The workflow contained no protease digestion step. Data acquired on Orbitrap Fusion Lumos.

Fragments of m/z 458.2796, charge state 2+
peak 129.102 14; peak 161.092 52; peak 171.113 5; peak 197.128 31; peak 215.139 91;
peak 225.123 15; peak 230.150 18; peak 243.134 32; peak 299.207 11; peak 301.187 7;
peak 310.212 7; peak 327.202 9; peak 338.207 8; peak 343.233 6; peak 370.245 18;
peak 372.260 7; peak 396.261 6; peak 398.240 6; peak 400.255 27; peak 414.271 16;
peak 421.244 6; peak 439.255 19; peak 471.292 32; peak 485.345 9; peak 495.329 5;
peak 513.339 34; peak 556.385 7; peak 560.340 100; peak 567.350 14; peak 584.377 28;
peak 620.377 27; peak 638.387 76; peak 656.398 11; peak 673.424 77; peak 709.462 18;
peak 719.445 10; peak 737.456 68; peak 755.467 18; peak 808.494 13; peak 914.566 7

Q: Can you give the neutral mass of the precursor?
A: Neutral mass = 2 × (m/z − 1.00728) = 914.545 Da.

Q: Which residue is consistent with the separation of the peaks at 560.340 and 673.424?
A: Gap 113.084: leucine or isoleucine (L/I), residue mass 113.084.

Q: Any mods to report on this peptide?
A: No modification to report.

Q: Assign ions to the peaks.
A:
ion	m/z
y2	161.092
internal AV	171.113
a2	215.139
b2-H2O	225.123
y5^2	230.150
b2	243.134
internal KAV	299.207
internal TKA	301.187
b3-H2O	338.207
internal ITK	343.233
internal KAVA	370.245
internal TKAV	400.255
internal ITKA	414.271
b4-H2O	439.255
y6	560.340
b5-H2O	567.350
b6-H2O	638.387
b6	656.398
y7	673.424
b7-H2O	737.456
b7	755.467
b8-H2O	808.494

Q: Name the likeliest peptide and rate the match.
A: ELITKAVAA
Est. probability: 99%

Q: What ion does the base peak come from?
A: That peak, m/z 560.340, is y6: the last 6 residues (TKAVAA), charge 1+.

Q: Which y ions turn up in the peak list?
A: y2, y5, y6 and y7.

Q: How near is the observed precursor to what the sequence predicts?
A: Expected m/z 458.2791; deviation +1.1 ppm.